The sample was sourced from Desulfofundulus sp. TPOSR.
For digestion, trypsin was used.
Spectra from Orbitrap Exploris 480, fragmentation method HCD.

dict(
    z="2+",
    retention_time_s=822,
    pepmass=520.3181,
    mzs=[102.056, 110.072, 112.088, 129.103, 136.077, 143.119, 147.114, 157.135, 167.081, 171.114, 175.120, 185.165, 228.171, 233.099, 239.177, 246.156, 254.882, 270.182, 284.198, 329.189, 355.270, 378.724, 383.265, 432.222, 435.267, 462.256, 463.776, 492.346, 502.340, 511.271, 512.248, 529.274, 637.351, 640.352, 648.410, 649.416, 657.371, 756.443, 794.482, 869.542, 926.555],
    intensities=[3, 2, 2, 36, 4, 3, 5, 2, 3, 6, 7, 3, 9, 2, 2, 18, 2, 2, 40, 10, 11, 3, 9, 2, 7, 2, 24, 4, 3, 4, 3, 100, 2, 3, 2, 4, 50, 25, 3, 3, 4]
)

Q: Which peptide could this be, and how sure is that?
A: LGLVKPGEAR (99%)

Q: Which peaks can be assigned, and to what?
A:
102.056  immonium E
112.088  immonium R-NH3
143.119  a2
171.114  b2
175.120  y1
228.171  int VK
246.156  y2
270.182  int GLV
284.198  b3
329.189  y6++
355.270  a4
378.724  y7++
383.265  b4
432.222  y4
435.267  y8++
463.776  y9++
511.271  y5-H2O
512.248  y5-NH3
529.274  y5
640.352  y6-NH3
648.410  b7-NH3
657.371  y6
756.443  y7
794.482  b8
926.555  y9

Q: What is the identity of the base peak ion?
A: You are looking at y5 at m/z 529.274, which corresponds to the last 5 residues (PGEAR), charge 1+.